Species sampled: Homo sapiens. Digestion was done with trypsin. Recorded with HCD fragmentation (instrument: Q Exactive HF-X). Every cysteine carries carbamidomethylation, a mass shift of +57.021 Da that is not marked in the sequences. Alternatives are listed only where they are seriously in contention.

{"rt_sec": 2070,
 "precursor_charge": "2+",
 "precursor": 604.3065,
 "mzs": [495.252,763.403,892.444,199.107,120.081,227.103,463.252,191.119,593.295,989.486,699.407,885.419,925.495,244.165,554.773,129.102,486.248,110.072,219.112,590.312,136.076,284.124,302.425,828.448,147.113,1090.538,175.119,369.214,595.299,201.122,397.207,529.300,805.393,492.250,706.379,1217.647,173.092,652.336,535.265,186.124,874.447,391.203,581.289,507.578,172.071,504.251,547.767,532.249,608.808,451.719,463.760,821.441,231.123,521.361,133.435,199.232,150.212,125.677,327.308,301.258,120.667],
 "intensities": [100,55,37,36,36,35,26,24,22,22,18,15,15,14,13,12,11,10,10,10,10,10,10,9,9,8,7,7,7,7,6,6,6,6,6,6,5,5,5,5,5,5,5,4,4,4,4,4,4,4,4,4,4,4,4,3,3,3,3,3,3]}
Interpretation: FAPEGLTTM[Oxidation]PK [99%]
Share of listed intensity explained: 72% | Bonds covered: 9 of 10 | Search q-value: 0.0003 | Source protein: Inter-alpha-trypsin inhibitor heavy chain H4 (ITIH4, Q14624) | Residues: 263-273 | Specificity: one end was not made by the enzyme
Explained peaks: y1 = 147.113; y2 = 244.165; y3 = 391.203; y4 = 492.250; y5 = 593.295; y6 = 706.379; y7 = 763.403; y8 = 892.444; y9 = 989.486; y9²⁺ = 495.252; b2 = 219.112; y1-H2O = 129.102; y5-CH4SO = 529.300; y7-CH4SO = 699.407; y8-CH4SO = 828.448; y9-CH4SO = 925.495; y9-CH4SO²⁺ = 463.252; y9-H2O²⁺ = 486.248; a2 = 191.119; parent-H2O²⁺ = 595.299; int(PE-CO) = 199.107; int(PE) = 227.103; int(PEG) = 284.124; int(PEGL) = 397.207; F immonium = 120.081